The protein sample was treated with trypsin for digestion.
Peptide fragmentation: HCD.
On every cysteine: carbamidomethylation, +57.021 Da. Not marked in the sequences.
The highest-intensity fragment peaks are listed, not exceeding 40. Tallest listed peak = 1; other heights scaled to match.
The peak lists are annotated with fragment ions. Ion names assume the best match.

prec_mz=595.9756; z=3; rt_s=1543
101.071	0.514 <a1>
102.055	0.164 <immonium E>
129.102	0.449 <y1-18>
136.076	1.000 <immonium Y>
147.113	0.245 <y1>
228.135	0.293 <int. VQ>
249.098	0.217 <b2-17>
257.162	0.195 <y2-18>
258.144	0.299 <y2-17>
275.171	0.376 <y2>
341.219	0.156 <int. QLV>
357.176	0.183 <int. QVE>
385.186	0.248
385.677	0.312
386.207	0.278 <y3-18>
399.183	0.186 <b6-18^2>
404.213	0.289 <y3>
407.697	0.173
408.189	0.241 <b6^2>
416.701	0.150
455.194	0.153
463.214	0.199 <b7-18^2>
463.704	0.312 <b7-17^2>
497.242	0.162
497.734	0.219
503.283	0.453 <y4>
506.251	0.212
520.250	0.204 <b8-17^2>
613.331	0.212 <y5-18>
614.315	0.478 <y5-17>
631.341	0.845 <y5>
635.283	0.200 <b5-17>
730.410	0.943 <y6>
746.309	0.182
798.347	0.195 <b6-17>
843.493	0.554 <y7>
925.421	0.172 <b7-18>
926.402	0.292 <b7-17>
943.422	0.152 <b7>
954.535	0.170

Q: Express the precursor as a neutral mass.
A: The value is 1784.905 Da, the product of (m/z − 1.00728) and 3.

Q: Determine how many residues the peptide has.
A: A total of 14 residues.

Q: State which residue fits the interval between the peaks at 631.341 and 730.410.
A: Here the gap is 99.069, a match for valine (V) with its residue mass of 99.068.

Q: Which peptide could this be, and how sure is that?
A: QHKEEYQLVQVEQK
P(correct): 99%

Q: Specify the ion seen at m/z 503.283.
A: m/z 503.283 is y4: the last 4 residues (VEQK), charge 1+.

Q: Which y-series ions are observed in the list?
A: y1, y2, y3, y4, y5, y6 and y7.